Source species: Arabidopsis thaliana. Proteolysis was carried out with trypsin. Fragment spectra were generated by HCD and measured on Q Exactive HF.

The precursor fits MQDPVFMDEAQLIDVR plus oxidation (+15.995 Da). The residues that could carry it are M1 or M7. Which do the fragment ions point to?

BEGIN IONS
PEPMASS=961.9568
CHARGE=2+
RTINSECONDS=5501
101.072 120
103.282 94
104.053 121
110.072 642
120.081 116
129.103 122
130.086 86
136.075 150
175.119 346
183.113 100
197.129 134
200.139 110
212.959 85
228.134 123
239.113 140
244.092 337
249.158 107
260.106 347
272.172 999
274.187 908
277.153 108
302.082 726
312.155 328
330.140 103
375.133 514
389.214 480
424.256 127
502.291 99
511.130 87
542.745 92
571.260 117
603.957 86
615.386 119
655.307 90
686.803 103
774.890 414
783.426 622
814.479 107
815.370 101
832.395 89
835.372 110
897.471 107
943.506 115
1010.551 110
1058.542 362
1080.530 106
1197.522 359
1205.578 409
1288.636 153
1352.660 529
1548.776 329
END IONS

M7 fits b3 at 375.133, y13^2 at 774.890 and y11 at 1352.660; the alternative, M1, fails to. The modification resides on M7; written in full, MQDPVFM[Oxidation]DEAQLIDVR.

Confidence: 99%
Peak annotations:
imm(Q) 101.072
imm(M) 104.053
imm(F) 120.081
y1 175.119
PV internal 197.129
QD internal 244.092
b2 260.106
y2 274.187
DPV internal 312.155
b3 375.133
y3 389.214
y4 502.291
b5 571.260
y5 615.386
y13^2 774.890
y7 814.479
y14^2 832.395
y8 943.506
y9 1058.542
y10 1205.578
y11 1352.660
y13 1548.776